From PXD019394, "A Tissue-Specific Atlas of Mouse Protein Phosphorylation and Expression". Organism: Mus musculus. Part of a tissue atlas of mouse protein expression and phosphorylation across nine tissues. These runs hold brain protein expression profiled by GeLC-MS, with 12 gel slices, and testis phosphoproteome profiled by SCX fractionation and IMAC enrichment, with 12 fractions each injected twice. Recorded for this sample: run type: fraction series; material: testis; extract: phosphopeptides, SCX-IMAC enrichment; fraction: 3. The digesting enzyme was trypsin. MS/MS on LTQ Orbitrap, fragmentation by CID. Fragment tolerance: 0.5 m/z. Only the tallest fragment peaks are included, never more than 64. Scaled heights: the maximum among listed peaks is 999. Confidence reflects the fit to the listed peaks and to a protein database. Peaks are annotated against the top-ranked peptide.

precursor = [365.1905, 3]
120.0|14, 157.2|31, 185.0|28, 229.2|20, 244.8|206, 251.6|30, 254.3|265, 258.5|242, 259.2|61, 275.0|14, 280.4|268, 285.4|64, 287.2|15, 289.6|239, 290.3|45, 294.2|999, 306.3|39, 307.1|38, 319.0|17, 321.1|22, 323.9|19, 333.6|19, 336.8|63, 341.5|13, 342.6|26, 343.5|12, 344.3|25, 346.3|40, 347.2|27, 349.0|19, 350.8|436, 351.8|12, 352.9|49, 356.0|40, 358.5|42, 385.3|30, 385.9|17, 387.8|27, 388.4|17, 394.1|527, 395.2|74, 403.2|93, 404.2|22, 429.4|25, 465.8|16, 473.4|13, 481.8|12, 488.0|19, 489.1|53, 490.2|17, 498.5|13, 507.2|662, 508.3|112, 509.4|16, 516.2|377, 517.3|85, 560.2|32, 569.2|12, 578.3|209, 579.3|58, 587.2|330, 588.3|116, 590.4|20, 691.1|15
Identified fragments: 307.1: y2 +C[Carbamidomethyl]K | 394.1: y3 +S | 507.2: y4 +L | 254.3: y4^2 | 578.3: y5 +A | 289.6: y5^2 | 403.2: b4 | 516.2: b5 +L | 258.5: b5^2 | 587.2: b6 +A | 294.2: b6^2 | 350.8: b7^2 +L | 395.2: y3+i | 404.2: b4+i | 508.3: y4+i | 517.3: b5+i | 579.3: y5+i | 588.3: b6+i
ID: HHAGLALSC[Carbamidomethyl]K (99%)
PTMs: carbamidomethylation on C9; Chemical formula: C46H76N16O13S; Calculated monoisotopic mass: 1092.5498 Da; Precursor neutral mass: 1092.550 Da